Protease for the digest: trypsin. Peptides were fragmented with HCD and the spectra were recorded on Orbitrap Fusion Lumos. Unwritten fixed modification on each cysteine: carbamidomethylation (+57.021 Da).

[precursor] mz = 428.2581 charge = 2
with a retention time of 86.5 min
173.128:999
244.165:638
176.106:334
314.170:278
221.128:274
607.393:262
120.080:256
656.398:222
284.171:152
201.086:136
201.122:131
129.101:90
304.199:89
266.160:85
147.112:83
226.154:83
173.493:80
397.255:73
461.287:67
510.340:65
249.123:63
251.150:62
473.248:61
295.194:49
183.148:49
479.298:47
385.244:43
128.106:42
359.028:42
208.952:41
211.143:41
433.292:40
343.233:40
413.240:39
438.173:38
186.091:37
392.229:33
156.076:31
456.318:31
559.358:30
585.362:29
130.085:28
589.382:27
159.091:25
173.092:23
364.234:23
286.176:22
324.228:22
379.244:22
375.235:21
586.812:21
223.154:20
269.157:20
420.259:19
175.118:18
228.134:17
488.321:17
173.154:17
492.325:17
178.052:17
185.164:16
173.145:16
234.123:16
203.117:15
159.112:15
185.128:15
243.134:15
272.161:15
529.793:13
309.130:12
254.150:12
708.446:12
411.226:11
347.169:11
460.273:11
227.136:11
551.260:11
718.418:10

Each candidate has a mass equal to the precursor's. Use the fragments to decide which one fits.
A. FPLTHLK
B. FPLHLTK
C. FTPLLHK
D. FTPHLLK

(C)
b and y ions matched to peaks: 3 for A, 2 for B, 8 for C and 6 for D.

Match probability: 99%
Peaks accounted for: imm. F (120.080), y1-H2O (129.101), y1-NH3 (130.085), y1 (147.112), a2 (221.128), b2 (249.123), y2-H2O (266.160), y2 (284.171), y5++ (304.199), internal PLL (324.228), internal LLH (364.234), y3-H2O (379.244), y3 (397.255), internal PLLH (461.287), y4-H2O (492.325), y4 (510.340), y5 (607.393), y6 (708.446)